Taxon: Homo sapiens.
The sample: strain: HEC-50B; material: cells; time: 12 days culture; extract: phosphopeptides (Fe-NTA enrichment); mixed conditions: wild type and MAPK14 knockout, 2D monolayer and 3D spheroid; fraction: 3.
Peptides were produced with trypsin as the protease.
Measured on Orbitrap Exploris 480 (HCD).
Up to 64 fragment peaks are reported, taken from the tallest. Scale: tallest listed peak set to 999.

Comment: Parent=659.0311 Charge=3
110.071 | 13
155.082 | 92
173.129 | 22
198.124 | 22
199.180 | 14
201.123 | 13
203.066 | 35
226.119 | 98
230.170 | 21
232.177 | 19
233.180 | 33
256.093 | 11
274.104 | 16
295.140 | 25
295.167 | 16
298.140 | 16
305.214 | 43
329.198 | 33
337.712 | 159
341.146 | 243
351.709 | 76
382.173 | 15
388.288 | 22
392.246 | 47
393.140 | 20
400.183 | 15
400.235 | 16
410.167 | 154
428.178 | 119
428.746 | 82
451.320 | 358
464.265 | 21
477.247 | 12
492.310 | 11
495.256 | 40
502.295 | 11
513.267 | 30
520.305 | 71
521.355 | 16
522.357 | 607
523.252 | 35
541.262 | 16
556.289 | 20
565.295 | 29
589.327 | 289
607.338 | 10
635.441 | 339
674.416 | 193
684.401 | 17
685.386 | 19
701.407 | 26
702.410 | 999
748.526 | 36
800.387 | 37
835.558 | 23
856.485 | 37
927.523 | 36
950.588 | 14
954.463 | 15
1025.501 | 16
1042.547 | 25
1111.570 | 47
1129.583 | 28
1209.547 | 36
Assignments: 155.082: int(PG), 173.129: int(SL-CO), 201.123: int(SL), 203.066: int(DS), 226.119: int(PGA), 256.093: int(ADS-H2O), 274.104: int(ADS), 305.214: whole tag, 341.146: int(PGAD), 392.246: b1, 428.178: int(PGADS), 451.320: y1, 492.310: a2, 502.295: b2-H2O, 520.305: b2, 522.357: y2, 541.262: int(PGADSL), 589.327: b3-H3PO4, 635.441: y3, 702.410: b4-H3PO4, 748.526: y4, 800.387: b4, 835.558: y5, 856.485: b6-H3PO4, 927.523: b7-H3PO4, 950.588: y6, 954.463: b6, 1025.501: b7, 1042.547: b8-H3PO4, 1129.583: b9-H3PO4, 1209.547: b9-H2O
Possible identities:
1. [+304.2071]-SQS[+79.9663]LPGADSLLAK[+304.2071]	firm, 99%
PTMs: a TMTpro tag on the N-terminus, phosphorylation on S3 and a TMTpro tag on K13 | Monoisotopic mass: 1974.0684 Da | Bonds covered: 10 of 12 | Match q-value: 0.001 | From protein: Transformation/transcription domain-associated protein (TRRAP, Q9Y4A5) | Species: Homo sapiens | Observed mass: 1974.071 Da | Order not fixed by the main ion series: S3-L4, P5-G6